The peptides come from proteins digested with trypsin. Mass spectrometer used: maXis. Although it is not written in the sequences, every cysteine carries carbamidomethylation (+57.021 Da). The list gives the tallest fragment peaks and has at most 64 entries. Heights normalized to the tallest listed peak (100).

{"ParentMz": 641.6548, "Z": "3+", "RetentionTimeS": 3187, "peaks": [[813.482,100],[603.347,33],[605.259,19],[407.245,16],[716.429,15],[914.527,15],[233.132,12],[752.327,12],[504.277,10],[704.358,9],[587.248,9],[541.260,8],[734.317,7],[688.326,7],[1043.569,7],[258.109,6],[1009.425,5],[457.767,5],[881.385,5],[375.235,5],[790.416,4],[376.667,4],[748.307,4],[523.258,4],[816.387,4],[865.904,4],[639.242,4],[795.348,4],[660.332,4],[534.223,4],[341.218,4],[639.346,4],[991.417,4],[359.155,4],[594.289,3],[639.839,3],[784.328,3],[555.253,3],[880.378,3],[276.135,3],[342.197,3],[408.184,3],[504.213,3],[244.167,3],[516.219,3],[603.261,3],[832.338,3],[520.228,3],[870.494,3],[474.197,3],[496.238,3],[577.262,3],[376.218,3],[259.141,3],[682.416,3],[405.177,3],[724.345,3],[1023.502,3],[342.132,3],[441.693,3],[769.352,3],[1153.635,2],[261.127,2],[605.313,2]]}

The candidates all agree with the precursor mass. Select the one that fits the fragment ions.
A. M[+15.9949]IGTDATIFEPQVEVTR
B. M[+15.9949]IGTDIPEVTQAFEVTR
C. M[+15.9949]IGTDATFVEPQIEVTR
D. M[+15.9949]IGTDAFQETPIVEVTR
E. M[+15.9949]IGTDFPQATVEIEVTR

Answer: D
Matched b and y ions by option: 6 for A, 4 for B, 5 for C, 15 for D and 4 for E.

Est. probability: 99%
Peak annotations: 375.235 = y3+, 504.277 = y4+, 603.347 = y5+, 716.429 = y6+, 813.482 = y7+, 407.245 = y7++, 914.527 = y8+, 457.767 = y8++, 1043.569 = y9+, 261.127 = b2+, 534.223 = b5+, 605.259 = b6+, 752.327 = b7+, 880.378 = b8+, 1009.425 = b9+, 259.141 = y2-NH3+, 541.260 = b6-CH4SO+, 587.248 = b6-H2O+, 688.326 = b7-CH4SO+, 734.317 = b7-H2O+, 816.387 = b8-CH4SO+, 991.417 = b9-H2O+, 233.132 = a2+, 577.262 = a6+, 258.109 = int. QE, 276.135 = int. FQ, 359.155 = int. QET, 405.177 = int. FQE